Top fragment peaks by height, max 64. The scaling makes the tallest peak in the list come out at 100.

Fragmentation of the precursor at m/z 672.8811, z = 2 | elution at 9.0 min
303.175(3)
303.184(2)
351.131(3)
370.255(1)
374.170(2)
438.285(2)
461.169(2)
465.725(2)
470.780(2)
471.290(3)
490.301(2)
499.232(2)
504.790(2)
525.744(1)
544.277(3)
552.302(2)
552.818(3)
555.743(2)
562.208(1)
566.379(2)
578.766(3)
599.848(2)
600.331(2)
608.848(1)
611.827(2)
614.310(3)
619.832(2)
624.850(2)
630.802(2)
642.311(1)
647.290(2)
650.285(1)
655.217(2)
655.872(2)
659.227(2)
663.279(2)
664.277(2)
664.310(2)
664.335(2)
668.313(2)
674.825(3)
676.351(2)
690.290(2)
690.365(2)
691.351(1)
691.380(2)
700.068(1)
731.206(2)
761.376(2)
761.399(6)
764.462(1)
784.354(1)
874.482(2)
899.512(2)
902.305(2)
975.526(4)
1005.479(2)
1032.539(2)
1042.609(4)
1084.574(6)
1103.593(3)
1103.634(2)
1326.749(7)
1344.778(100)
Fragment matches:
- y2 +QR, 303.175
- y6, 690.365
- y7 +A, 761.399
- y8 +L, 874.482
- y9 +T, 975.526
- y10 +Q, 1103.593
- y10^2+, 552.302
- y11^2+ +I, 608.848
- b3 +KIQ, 370.255
- b4 +T, 471.290
- b10, 1042.609
- y11-18^2+, 599.848
- y11-17^2+, 600.331
- b5-18, 566.379
- parent, 1344.778
Match: KIQTLASKGDQR
Confidence: highly likely
Other possibilities: n/a
Mods: none; Elemental formula: C56H101N19O19; Theoretical neutral mass: 1343.7521 Da; Precursor mass error: -3.3 ppm; Intensity explained: 57%; Backbone bonds with an ion: 7 of 11; Observed mass: 1343.748 Da

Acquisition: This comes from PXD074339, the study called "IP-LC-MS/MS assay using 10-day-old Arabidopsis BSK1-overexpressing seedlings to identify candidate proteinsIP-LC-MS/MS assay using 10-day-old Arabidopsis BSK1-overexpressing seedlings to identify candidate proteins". Taxonomy: Arabidopsis thaliana. Experimental condition: material: seedlings; time: 10 days; extract: anti-GFP immunoprecipitation. Protease: trypsin. The measurements used timsTOF Pro as the mass spectrometer and CID for fragmentation.